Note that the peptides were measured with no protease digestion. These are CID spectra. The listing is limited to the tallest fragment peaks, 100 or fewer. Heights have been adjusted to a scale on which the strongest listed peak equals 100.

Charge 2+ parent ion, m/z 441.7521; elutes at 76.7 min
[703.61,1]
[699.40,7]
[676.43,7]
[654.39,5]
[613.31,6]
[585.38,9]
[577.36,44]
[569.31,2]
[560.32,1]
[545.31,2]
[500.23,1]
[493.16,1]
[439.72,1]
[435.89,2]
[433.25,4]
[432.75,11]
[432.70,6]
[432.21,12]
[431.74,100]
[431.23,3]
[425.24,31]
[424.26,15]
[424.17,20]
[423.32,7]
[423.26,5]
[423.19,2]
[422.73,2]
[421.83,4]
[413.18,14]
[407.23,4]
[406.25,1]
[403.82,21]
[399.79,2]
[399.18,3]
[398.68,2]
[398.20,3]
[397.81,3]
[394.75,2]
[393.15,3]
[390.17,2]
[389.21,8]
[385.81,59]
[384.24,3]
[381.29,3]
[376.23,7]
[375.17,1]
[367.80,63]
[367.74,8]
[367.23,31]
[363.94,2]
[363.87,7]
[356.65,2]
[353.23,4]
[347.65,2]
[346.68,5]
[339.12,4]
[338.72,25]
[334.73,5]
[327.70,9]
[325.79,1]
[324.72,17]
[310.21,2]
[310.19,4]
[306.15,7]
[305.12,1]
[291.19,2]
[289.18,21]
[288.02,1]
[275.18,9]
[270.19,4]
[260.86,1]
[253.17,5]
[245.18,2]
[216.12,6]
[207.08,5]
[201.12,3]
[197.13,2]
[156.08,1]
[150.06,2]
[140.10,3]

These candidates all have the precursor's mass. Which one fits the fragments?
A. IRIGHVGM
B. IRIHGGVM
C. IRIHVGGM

IRIGHVGM, choice A.

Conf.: 0.98
Annotated peaks:
150.06	y1 +M
207.08	y2 +G
306.15	y3 +V
500.23	y5 +GH
613.31	y6 +I
270.19	b2 +IR
577.36	b5 +IGH
289.18	b5^2+
676.43	b6 +V
338.72	b6^2+
367.23	b7^2+ +G
253.17	b2-NH3